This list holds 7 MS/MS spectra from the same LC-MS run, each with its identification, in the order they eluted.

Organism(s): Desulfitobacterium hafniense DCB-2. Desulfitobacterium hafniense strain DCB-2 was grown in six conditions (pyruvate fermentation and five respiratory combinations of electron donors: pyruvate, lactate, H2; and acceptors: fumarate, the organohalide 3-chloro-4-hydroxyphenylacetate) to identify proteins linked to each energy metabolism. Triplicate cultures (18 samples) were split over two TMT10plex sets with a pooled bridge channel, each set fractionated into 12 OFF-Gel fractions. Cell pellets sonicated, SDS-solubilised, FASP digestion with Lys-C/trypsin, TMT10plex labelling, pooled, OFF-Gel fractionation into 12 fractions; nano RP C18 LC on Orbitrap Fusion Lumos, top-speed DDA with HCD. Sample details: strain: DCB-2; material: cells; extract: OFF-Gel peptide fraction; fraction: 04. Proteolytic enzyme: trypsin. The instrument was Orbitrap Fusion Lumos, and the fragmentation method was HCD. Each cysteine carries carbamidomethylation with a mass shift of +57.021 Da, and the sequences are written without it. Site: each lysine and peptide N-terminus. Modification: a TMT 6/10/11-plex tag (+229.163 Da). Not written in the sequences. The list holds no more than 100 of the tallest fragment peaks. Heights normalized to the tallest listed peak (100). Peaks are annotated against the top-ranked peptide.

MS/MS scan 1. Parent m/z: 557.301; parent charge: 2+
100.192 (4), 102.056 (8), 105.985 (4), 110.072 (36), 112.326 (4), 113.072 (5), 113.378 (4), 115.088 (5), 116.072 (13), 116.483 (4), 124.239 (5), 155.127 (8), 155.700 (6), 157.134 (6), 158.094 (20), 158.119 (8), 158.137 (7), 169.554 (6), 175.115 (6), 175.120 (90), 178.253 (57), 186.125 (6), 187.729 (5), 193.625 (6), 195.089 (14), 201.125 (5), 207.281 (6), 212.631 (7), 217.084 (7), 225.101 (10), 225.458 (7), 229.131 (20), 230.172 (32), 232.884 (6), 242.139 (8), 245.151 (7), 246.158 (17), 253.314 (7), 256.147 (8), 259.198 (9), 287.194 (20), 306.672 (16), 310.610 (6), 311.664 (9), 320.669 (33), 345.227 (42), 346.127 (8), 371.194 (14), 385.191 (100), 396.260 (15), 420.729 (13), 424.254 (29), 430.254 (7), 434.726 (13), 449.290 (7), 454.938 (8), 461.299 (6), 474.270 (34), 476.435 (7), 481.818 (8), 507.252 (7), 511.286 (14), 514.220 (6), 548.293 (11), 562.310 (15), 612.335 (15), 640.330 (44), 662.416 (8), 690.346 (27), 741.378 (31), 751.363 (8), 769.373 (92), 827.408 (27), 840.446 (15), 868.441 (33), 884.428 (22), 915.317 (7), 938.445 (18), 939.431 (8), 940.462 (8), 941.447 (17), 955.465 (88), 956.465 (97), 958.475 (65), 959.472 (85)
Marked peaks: 175.120 y1, 246.158 y2, 345.227 y3, 474.270 y4, 690.346 y6, 827.408 y7, 287.194 b1, 424.254 b2, 511.286 b3, 640.330 b4, 320.669 b4²⁺, 769.373 b5, 385.191 b5²⁺, 868.441 b6, 434.726 b6²⁺, 158.094 y1-NH3, 229.131 y2-NH3, 311.664 b4-H2O²⁺, 751.363 b5-H2O, 259.198 a1, 396.260 a2, 612.335 a4, 741.378 a5, 840.446 a6, 548.293 precursor-H2O²⁺, 217.084 internal-SE, 225.101 internal-HS, 346.127 internal-SEE, 102.056 immonium E, 110.072 immonium H, 230.172 cleaved tag
Proposed peptide: GHSEEVAR
Reliability: confident, 99%
Formula: C43[13C]4H77N14[15N]O16 | Calculated monoisotopic mass: 1112.5777 Da | Source protein: Band 7 protein (Dhaf_0786, B8FWW4) | Location: 167-174 | Order not fixed by the main ion series: none

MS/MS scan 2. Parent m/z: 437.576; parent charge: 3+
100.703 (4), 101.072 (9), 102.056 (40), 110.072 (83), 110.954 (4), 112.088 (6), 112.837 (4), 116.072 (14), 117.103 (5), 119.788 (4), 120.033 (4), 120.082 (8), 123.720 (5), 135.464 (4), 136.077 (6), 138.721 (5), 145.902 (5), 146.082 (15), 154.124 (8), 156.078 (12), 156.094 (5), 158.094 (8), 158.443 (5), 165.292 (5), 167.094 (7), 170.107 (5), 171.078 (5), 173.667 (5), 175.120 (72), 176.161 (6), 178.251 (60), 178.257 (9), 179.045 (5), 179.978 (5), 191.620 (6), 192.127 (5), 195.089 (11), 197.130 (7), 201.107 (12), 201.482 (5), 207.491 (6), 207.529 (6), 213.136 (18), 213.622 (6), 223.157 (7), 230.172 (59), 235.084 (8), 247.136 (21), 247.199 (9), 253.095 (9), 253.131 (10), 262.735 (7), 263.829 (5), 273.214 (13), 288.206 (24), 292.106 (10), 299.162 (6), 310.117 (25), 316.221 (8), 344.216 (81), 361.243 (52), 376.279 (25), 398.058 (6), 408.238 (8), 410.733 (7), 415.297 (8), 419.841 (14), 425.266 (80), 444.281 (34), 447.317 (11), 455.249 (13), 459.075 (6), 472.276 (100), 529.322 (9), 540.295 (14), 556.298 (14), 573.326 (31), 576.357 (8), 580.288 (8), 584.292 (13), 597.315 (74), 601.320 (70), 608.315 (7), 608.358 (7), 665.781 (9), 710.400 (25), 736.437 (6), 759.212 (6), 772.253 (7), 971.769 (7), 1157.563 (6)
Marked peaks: 175.120 y1, 288.206 y2, 425.266 y3, 213.136 y3²⁺, 540.295 y4, 597.315 y5, 299.162 y5²⁺, 710.400 y6, 344.216 b1, 472.276 b2, 601.320 b3, 158.094 y1-NH3, 408.238 y3-NH3, 580.288 y5-NH3, 455.249 b2-NH3, 584.292 b3-NH3, 316.221 a1, 444.281 a2, 573.326 a3, 253.095 internal-DH, 310.117 internal-GDH, 101.072 immonium Q, 102.056 immonium E, 110.072 immonium H, 112.088 immonium R-NH3, 230.172 cleaved tag
Proposed peptide: NQELGDHLR
Reliability: confident, 99%
Formula: C52[13C]4H92N17[15N]O18 | Calculated monoisotopic mass: 1309.6942 Da | Source protein: Methyl-accepting chemotaxis sensory transducer with Cache sensor (Dhaf_3478, B8FQ35) | Location: 201-209 | Order not fixed by the main ion series: none

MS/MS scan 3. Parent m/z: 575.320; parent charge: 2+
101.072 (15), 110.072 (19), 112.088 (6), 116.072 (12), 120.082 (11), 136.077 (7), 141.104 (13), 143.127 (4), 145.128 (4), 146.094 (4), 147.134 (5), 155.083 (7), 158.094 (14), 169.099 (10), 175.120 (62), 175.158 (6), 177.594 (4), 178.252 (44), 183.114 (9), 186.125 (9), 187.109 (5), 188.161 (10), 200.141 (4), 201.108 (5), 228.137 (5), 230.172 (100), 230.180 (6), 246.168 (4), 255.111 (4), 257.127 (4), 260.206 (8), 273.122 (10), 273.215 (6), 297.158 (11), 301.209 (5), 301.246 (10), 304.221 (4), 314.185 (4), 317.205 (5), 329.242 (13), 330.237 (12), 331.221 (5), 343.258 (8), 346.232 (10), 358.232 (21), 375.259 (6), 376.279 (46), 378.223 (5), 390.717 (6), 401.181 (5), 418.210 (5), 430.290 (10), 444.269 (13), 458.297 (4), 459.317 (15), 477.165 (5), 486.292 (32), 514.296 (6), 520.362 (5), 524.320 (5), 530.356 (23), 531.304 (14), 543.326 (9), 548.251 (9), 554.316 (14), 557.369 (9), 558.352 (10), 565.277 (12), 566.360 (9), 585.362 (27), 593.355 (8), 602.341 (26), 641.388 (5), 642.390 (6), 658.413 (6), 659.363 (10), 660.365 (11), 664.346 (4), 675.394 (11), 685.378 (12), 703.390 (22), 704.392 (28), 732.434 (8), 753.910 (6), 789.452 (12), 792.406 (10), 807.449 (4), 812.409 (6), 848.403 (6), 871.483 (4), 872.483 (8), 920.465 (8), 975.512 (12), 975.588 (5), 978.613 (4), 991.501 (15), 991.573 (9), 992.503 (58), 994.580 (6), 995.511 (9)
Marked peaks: 175.120 y1, 418.210 y4, 565.277 y5, 664.346 y6, 792.406 y7, 358.232 b1, 486.292 b2, 585.362 b3, 732.434 b4, 789.452 b5, 975.512 b7, 158.094 y1-NH3, 273.122 y2-NH3, 401.181 y4-NH3, 548.251 y5-NH3, 330.237 a1, 458.297 a2, 557.369 a3, 101.072 immonium Q, 112.088 immonium R-NH3, 120.082 immonium F, 230.172 cleaved tag
Proposed peptide: QQVFGADR
Reliability: confident, 99%
Formula: C47[13C]4H81N14[15N]O15 | Calculated monoisotopic mass: 1148.6141 Da | Order not fixed by the main ion series: A6-D7
Likely co-fragmented peptide: VDSATPAQQAM[+15.9949]K/3 at m/z 574.32, with 376.279 y1, 444.269 b2, 531.304 b3, 602.341 b4, 703.390 b5, 871.483 b7

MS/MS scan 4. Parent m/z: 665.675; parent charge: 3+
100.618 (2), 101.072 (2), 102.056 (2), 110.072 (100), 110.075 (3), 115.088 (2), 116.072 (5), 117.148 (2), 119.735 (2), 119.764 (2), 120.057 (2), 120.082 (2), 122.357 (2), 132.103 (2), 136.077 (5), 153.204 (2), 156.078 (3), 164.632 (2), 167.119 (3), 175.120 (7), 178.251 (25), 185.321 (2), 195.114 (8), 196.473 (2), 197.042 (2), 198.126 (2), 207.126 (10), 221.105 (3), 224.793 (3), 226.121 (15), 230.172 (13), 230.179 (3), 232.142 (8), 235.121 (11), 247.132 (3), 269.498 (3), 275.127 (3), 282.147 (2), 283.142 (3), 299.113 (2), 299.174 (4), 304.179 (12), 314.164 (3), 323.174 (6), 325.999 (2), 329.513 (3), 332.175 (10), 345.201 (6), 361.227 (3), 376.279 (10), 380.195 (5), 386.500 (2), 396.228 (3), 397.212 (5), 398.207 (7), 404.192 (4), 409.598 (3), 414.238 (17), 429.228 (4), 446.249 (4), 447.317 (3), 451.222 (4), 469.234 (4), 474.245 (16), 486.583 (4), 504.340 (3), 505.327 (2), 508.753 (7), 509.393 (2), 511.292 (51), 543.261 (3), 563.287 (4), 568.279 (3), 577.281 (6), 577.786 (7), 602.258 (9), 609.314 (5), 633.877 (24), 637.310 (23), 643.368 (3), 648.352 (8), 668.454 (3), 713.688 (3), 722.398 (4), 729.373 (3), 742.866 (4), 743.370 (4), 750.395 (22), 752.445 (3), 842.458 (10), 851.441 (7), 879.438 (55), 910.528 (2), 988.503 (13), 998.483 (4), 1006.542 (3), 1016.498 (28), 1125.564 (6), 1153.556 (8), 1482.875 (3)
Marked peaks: 132.103 y1, 414.238 y4, 511.292 y5, 648.352 y6, 842.458 y8, 345.201 b1, 474.245 b2, 637.310 b3, 750.395 b4, 879.438 b5, 1016.498 b6, 508.753 b6²⁺, 1153.556 b7, 577.281 b7²⁺, 742.866 b10²⁺, 299.174 y3-H2O, 396.228 y4-H2O, 397.212 y4-NH3, 998.483 b6-H2O, 568.279 b7-H2O²⁺, 446.249 a2, 609.314 a3, 722.398 a4, 851.441 a5, 988.503 a6, 1125.564 a7, 167.119 internal-PP-CO, 195.114 internal-PP, 198.126 internal-PQ-CO, 207.126 internal-HP-CO, 226.121 internal-PQ, 235.121 internal-HP, 247.132 internal-HH-CO, 275.127 internal-HH, 283.142 internal-PQG, 323.174 internal-PPQ, 332.175 internal-HPP, 380.195 internal-LEH, 429.228 internal-PPHP, 469.234 internal-HHPP, 543.261 internal-YLEH, 101.072 immonium Q, 102.056 immonium E, 110.072 immonium H, 136.077 immonium Y, 230.172 cleaved tag, 577.786 b7²⁺+i, 743.370 b10²⁺+i
Proposed peptide: DEYLEHHPPHPPQGI
Reliability: confident, 99%
Formula: C88[13C]4H132N23[15N]O26 | Calculated monoisotopic mass: 1993.9849 Da | Source protein: GCN5-related N-acetyltransferase (Dhaf_2807, B8FXB2) | Location: 171-185 | Order not fixed by the main ion series: P12-G14

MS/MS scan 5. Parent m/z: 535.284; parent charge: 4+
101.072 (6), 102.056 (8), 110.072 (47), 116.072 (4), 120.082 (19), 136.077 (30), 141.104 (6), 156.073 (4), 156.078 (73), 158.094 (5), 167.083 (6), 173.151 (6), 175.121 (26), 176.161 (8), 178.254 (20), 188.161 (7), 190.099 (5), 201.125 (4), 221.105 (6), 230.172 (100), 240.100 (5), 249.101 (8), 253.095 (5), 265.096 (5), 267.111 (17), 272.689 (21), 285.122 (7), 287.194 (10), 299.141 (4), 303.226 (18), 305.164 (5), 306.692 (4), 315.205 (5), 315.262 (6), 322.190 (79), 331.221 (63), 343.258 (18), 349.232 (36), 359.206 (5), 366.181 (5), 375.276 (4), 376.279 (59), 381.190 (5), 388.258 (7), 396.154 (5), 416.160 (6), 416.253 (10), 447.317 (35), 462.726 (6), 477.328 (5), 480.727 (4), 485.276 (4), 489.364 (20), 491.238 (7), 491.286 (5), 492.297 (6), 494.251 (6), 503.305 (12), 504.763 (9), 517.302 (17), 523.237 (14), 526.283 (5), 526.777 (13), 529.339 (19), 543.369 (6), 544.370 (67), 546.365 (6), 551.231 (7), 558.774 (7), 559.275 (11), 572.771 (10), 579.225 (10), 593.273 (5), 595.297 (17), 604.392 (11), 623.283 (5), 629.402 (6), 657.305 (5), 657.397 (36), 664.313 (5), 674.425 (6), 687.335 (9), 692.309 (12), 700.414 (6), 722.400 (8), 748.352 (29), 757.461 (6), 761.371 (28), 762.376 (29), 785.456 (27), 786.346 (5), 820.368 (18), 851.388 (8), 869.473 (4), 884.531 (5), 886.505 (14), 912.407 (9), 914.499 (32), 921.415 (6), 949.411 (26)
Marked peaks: 376.279 y1, 489.364 y2, 604.392 y3, 851.388 b6, 523.237 b8²⁺, 572.771 b9²⁺, 101.072 immonium Q, 110.072 immonium H, 136.077 immonium Y, 230.172 cleaved tag
Proposed peptide: SSQDM[+15.9949]GHGVYQVDIK
Reliability: probable, 90%
Formula: C86[13C]8H150N22[15N]2O30S | Calculated monoisotopic mass: 2137.0879 Da | Source protein: Chemotaxis protein CheA (Dhaf_4155, B8FTS1) | Location: 175-189 | Order not fixed by the main ion series: S1-G6, H7-G8, Y10-V12

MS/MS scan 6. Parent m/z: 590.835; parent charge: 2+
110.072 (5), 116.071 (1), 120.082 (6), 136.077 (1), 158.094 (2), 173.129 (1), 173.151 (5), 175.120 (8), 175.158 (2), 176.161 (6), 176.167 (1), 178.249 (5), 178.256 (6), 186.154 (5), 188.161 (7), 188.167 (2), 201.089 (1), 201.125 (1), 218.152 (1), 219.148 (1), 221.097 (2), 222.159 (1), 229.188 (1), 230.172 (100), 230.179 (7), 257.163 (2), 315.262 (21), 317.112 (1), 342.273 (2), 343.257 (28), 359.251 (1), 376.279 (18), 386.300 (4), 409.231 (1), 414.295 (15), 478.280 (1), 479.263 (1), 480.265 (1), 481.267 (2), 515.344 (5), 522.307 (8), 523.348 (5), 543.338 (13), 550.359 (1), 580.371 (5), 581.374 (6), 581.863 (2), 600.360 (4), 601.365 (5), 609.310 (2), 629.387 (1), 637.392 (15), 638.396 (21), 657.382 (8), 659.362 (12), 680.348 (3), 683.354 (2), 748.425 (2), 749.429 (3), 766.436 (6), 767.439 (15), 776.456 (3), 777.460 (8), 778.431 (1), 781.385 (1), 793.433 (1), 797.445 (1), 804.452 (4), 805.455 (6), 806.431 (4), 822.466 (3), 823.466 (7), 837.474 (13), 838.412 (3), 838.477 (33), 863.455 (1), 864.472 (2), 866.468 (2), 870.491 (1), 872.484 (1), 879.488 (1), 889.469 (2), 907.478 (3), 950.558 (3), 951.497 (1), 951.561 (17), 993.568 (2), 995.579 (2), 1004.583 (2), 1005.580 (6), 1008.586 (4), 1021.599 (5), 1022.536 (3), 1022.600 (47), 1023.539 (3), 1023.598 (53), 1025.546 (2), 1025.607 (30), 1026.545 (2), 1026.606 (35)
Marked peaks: 175.120 y1, 522.307 y4, 781.385 y7, 838.412 y8, 343.257 b1, 659.362 b5, 806.431 b6, 907.478 b7, 158.094 y1-NH3, 257.163 y2-NH3, 889.469 b7-H2O, 315.262 a1, 778.431 a6, 879.488 a7, 120.082 immonium F, 230.172 cleaved tag
Proposed peptide: IGSGDFTVR
Reliability: probable, 90%
Formula: C49[13C]4H86N13[15N]O16 | Calculated monoisotopic mass: 1179.6451 Da | Source protein: Methyl-accepting chemotaxis sensory transducer with Cache sensor (Dhaf_1328, B8G266) | Location: 317-325 | Order not fixed by the main ion series: S3-D5

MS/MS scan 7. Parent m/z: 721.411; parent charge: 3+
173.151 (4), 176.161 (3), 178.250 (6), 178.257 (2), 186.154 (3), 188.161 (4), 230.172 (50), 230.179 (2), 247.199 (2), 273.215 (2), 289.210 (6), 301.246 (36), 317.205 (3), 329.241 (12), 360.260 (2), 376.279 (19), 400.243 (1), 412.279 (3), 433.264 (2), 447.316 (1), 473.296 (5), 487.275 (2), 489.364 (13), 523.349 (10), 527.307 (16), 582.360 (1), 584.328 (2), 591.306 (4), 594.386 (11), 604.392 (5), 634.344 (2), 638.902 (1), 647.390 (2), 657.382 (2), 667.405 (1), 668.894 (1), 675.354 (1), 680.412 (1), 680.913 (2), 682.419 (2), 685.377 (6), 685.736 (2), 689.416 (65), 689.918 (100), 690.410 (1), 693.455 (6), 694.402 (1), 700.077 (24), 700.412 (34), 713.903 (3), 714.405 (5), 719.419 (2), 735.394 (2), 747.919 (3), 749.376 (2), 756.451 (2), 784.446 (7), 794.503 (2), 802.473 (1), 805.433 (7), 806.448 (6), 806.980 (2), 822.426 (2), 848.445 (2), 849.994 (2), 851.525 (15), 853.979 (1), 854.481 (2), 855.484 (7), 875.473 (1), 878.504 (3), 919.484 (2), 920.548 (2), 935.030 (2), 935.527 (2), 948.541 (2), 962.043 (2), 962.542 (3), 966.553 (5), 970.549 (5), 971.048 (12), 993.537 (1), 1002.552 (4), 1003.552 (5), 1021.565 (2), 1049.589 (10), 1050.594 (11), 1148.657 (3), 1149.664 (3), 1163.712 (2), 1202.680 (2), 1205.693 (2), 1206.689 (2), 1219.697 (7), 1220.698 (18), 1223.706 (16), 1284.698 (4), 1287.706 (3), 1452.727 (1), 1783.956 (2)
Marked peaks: 376.279 y1, 489.364 y2, 604.392 y3, 719.419 y4, 806.448 y5, 1163.712 y6, 582.360 y6²⁺, 638.902 y7²⁺, 682.419 y8²⁺, 849.994 y11²⁺, 317.205 b1, 400.243 b2-CH4SO, 487.275 b3-CH4SO, 634.344 b4-CH4SO, 735.394 b5-CH4SO, 822.426 b6-CH4SO, 289.210 a1, 700.077 precursor-CH4SO³⁺, 230.172 cleaved tag, 700.412 precursor-CH4SO³⁺+i
Proposed peptide: SM[+15.9949]SFTSIKSDDIK
Reliability: probable, 90%
Formula: C86[13C]12H163N18[15N]3O30S | Calculated monoisotopic mass: 2161.1909 Da | Source protein: Putative cell wall binding repeat 2-containing protein (Dhaf_4483, B8FWI6) | Location: 873-885 | Order not fixed by the main ion series: S3-T5